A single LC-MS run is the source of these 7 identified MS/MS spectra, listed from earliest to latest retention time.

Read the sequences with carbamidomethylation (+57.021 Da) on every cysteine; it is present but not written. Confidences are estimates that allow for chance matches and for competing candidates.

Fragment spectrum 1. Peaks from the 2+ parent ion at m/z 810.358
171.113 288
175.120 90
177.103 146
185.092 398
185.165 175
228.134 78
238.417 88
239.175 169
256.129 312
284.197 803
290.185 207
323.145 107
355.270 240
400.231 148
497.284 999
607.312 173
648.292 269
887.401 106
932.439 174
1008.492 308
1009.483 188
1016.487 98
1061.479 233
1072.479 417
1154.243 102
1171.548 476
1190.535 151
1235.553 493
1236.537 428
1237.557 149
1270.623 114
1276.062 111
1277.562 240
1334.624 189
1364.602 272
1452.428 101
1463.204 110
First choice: [Acetyl]-AAASSEEGQVFGCHK
Estimated probability: 99%
Mods: acetylation on the N-terminus; Molecular formula: C67H102N20O25S; Backbone bonds with an ion: 7 of 14; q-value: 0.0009
Peak annotations: b2 = 185.092 | a3 = 228.134 | b3 = 256.129 | y5 = 648.292 | y8 = 932.439 | y9 = 1061.479 | y10 = 1190.535 | y11 = 1277.562 | y12 = 1364.602
Further peaks fit a co-eluting peptide: VALVYGQM[Oxidation]NEPPGAR (2+), giving b2 = 171.113 | y1 = 175.120 | b3 = 284.197 | y4 = 400.231 | y5 = 497.284 | y8 = 887.401 | y10 = 1072.479 | y11 = 1235.553 | y12 = 1334.624

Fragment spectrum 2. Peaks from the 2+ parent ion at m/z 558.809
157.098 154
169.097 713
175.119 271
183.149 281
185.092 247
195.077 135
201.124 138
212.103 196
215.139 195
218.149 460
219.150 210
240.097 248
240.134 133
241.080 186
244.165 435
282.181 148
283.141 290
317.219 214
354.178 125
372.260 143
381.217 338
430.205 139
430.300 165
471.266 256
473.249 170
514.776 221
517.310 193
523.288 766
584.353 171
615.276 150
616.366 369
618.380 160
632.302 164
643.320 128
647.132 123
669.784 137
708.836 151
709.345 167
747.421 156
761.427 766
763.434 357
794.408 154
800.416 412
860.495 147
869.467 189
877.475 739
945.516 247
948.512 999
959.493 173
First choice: APANFGEIVAK
Estimated probability: 99%
Mods: none; Molecular formula: C51H81N13O15; Backbone bonds with an ion: 8 of 10; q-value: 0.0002
Peak annotations: b2 = 169.097 | y2-NH3 = 201.124 | y2 = 218.149 | b3 = 240.134 | int. PAN = 283.141 | y3 = 317.219 | b4 = 354.178 | int. PANF = 430.205 | y4 = 430.300 | y10-NH3^2 = 514.776 | y10^2 = 523.288 | y6 = 616.366 | y7 = 763.434 | y8 = 877.475 | y9 = 948.512

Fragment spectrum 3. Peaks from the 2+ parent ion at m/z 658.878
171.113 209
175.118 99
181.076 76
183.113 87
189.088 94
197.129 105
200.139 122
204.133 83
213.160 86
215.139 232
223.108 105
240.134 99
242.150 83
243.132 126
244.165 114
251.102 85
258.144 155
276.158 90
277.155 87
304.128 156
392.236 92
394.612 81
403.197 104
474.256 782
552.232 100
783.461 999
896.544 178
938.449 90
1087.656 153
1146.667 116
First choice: VASYLPLVPTEK
Estimated probability: 99%
Mods: none; Molecular formula: C62H101N13O18; Backbone bonds with an ion: 6 of 11; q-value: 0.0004
Peak annotations: b2 = 171.113 | int. VP = 197.129 | int. LV = 213.160 | int. SY-CO = 223.108 | b3-H2O = 240.134 | int. SY = 251.102 | b3 = 258.144 | y2 = 276.158 | int. YL = 277.155 | y7^2 = 392.236 | b4-H2O = 403.197 | y4 = 474.256 | y7 = 783.461 | y8 = 896.544

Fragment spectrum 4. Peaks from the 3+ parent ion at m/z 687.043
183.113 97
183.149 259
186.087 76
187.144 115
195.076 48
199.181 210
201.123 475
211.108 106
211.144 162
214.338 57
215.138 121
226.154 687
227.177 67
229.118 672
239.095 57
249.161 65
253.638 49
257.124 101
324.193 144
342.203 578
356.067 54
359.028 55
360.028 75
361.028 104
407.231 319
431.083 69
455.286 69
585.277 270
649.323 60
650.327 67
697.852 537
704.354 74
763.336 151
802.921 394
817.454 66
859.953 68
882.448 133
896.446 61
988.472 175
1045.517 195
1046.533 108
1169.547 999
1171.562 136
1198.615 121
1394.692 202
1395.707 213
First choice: EVLIPIPKPTGYTGADPYK
Estimated probability: 90%
Mods: none; Molecular formula: C97H151N21O28; Backbone bonds with an ion: 7 of 18; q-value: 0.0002
Peak annotations: int. IP-CO = 183.149 | int. LI-CO = 199.181 | a2 = 201.123 | b2-H2O = 211.108 | int. IP = 211.144 | int. PK = 226.154 | int. LI = 227.177 | b2 = 229.118 | b3-H2O = 324.193 | b3 = 342.203 | y3 = 407.231 | b4 = 455.286 | y11^2 = 585.277 | y12^2 = 649.323 | y13^2 = 697.852 | y15^2 = 802.921 | y11 = 1169.547 | y13 = 1394.692 | y13 M+1 = 1395.707

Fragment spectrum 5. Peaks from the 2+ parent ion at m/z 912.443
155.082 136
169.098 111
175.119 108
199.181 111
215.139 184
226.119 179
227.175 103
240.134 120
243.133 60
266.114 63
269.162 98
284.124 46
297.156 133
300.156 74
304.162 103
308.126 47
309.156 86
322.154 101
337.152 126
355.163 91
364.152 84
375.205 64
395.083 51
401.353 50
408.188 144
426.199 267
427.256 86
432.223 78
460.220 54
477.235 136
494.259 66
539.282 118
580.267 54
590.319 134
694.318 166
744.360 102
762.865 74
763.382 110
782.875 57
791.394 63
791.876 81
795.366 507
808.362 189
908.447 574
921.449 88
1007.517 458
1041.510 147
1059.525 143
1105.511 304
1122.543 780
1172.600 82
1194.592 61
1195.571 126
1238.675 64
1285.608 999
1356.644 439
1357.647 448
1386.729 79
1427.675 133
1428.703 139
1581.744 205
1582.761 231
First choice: IEGPAAYDVLTNFEER
Estimated probability: 99%
Mods: none; Molecular formula: C81H122N20O28; Backbone bonds with an ion: 13 of 15; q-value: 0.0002
Peak annotations: int. GP = 155.082 | int. PA = 169.098 | y1 = 175.119 | a2 = 215.139 | int. GPA = 226.119 | int. PAA = 240.134 | b2 = 243.133 | int. EGP-H2O = 266.114 | int. EGP = 284.124 | int. GPAA = 297.156 | b3 = 300.156 | y2 = 304.162 | int. EGPA = 355.163 | b6 = 539.282 | y4 = 580.267 | y5 = 694.318 | y13^2 = 762.865 | y14-NH3^2 = 782.875 | y6 = 795.366 | y7 = 908.447 | y8 = 1007.517 | y9-NH3 = 1105.511 | y9 = 1122.543 | y10 = 1285.608 | y11 = 1356.644 | y11 M+1 = 1357.647 | y12 = 1427.675 | y14 = 1581.744 | y14 M+1 = 1582.761

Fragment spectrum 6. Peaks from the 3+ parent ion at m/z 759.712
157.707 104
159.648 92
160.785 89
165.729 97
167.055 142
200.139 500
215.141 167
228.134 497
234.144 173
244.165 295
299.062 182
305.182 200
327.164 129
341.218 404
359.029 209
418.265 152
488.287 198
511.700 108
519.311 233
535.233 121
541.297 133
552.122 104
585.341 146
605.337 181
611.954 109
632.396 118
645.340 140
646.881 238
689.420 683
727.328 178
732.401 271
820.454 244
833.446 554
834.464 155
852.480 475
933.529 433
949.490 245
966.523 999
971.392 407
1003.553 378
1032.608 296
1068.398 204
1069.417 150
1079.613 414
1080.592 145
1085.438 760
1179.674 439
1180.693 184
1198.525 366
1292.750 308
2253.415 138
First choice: IPSEANDEDNLLNYGLTIASK
Estimated probability: 99%
Mods: none; Molecular formula: C98H157N25O37; Backbone bonds with an ion: 12 of 20; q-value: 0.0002
Peak annotations: int. NL-CO = 200.139 | int. LT = 215.141 | int. NL = 228.134 | y2 = 234.144 | y3 = 305.182 | int. NLL = 341.218 | y4 = 418.265 | y5 = 519.311 | y6 = 632.396 | y7 = 689.420 | b7 = 727.328 | y8-H2O = 834.464 | y8 = 852.480 | y9-NH3 = 949.490 | y9 = 966.523 | b9 = 971.392 | y10 = 1079.613 | b10 = 1085.438 | b11 = 1198.525

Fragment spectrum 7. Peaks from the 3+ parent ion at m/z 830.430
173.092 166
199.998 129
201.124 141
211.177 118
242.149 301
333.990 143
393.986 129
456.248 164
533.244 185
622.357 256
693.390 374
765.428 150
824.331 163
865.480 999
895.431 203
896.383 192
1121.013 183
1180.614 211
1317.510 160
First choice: LQSNSYTTSTLLDTVTAATVQFK
Estimated probability: 90%
Mods: none; Molecular formula: C109H177N27O39; Backbone bonds with an ion: 6 of 22; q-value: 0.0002
Peak annotations: int. TA = 173.092 | int. TV = 201.124 | b2 = 242.149 | y5 = 622.357 | y6 = 693.390 | y8 = 865.480 | b8 = 895.431 | y11 = 1180.614

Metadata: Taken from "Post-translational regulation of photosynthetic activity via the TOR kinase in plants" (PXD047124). Source species: Nicotiana benthamiana. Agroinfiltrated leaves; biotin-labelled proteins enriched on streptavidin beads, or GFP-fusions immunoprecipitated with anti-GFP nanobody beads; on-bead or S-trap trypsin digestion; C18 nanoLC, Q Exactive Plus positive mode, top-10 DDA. Experimental condition: material: leaf; treatment: biotin labelling; extract: streptavidin enrichment of biotinylated proteins. Protease: trypsin. The fragmentation method was HCD.